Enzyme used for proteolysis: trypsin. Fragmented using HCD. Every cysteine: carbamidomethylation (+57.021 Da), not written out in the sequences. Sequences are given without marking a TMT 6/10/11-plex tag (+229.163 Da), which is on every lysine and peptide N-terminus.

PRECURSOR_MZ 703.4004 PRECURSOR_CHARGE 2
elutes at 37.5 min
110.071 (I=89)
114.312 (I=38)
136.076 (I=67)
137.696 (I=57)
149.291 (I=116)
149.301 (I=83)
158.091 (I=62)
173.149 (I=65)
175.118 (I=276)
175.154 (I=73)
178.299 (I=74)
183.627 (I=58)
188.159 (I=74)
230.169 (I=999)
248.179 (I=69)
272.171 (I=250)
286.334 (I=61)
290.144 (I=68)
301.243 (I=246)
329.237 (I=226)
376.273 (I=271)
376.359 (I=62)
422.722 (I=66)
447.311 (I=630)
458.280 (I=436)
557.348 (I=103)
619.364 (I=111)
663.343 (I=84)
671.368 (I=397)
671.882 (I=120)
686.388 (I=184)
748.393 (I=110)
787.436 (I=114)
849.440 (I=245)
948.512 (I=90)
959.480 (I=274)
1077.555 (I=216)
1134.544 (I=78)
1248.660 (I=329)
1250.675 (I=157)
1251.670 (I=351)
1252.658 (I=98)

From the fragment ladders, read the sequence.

The 2+ precursor ion, m/z 703.4004, has neutral mass 1404.786 Da.

y ions: C-terminus first, starting mass water plus a proton (19.018):
y1 376.273: +357.255 = K(+229.16)
y2 447.311: +71.038 = A
y4 619.364: +172.053 = maybe D + G; order not shown
y5 748.393: +129.029 = E
y6 849.440: +101.047 = T
y7 948.512: +99.072 = V
y8 1077.555: +129.043 = E
From the last y ion up to MH+: 328.24 = V with the terminal +229.16

b-ion series, N-terminus onward, starting at 1.007 (a proton):
b1 329.237: +328.230 = V with the terminal +229.16
b2 458.280: +129.043 = E
b3 557.348: +99.068 = V
b5 787.436: +230.088 = maybe E + T; order not shown
b7 959.480: +172.044 = maybe D + G; order not shown
Step from the final b ion to the whole peptide (MH+ - H2O): 428.30 = maybe A + K(+229.16); order not shown

Together the steps give VEVTE[gap 172.044]AK, with each open stretch written as its mass.

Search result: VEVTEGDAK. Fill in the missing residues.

- GD: calculated 172.048, observed 172.044
The whole peptide comes to 1404.787 Da, against 1404.786 measured.

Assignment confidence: secure
Annotation: 376.273 = y_1, 447.311 = y_2, 619.364 = y_4, 748.393 = y_5, 849.440 = y_6, 948.512 = y_7, 1077.555 = y_8, 329.237 = b_1, 458.280 = b_2, 557.348 = b_3, 787.436 = b_5, 959.480 = b_7, 301.243 = a_1, 230.169 = whole tag